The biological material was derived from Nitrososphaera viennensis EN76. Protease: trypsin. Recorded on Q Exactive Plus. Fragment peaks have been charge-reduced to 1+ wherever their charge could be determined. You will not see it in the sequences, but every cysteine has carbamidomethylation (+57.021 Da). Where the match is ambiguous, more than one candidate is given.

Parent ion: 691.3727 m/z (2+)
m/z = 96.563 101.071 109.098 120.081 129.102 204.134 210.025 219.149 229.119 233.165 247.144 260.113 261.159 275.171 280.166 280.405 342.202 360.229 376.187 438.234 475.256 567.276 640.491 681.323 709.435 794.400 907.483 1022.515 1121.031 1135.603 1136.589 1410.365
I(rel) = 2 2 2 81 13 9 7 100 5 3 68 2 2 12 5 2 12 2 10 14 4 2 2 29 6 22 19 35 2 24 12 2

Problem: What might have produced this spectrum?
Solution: VFLDLINEYAGK [99%]

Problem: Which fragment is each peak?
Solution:
* 120.081 = imm F
* 129.102 = y1-H2O
* 204.134 = y2
* 219.149 = a2
* 229.119 = LD internal
* 233.165 = FL-CO internal
* 247.144 = b2
* 261.159 = FL internal
* 275.171 = y3
* 342.202 = LDL internal
* 360.229 = b3
* 376.187 = FLD internal
* 438.234 = y4
* 475.256 = b4
* 567.276 = y5
* 681.323 = y6
* 794.400 = y7
* 907.483 = y8
* 1022.515 = y9
* 1135.603 = y10

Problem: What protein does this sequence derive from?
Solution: Putative CRISPR-associated helicase and HD nuclease Cas3 (cas3-1, A0A060HLA6), residues 265 to 276.

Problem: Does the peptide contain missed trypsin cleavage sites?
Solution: No.

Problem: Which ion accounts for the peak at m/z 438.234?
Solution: The annotation at m/z 438.234 is y4, which stands for the last 4 residues (YAGK), charge 1+.

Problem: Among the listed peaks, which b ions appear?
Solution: b2, b3 and b4.